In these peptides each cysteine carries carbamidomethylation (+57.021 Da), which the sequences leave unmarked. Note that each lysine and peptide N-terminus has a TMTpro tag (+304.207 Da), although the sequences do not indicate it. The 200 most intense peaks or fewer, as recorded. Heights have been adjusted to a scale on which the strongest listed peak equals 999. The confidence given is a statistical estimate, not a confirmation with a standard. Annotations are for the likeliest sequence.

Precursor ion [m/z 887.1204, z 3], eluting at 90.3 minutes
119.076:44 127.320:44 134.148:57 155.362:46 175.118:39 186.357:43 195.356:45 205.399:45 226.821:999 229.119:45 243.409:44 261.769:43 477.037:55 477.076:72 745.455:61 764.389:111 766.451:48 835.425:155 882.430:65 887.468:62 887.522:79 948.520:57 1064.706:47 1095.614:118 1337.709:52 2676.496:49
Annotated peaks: y1+ = 175.118, y6+ = 766.451, y9+ = 1095.614, y11+ = 1337.709, b4+ = 764.389, b5+ = 835.425, b6+ = 948.520, reporter ion = 134.148
Candidate sequences:
#1 SAWDAINEMNQLSEHILVER - 90%
PTMs: only the fixed ones
Formula: C109[13C]7H184N30[15N]2O37S
Error: -0.1 ppm
Explained intensity: 25%
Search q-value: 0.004
Measured neutral mass: 2658.339 Da
Order not shown by the fragments: S1-D4, N7-M9, N10-Q11, L12-E14, H15-E19

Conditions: Proteolysis was carried out with trypsin. Instrument | Orbitrap Fusion Lumos.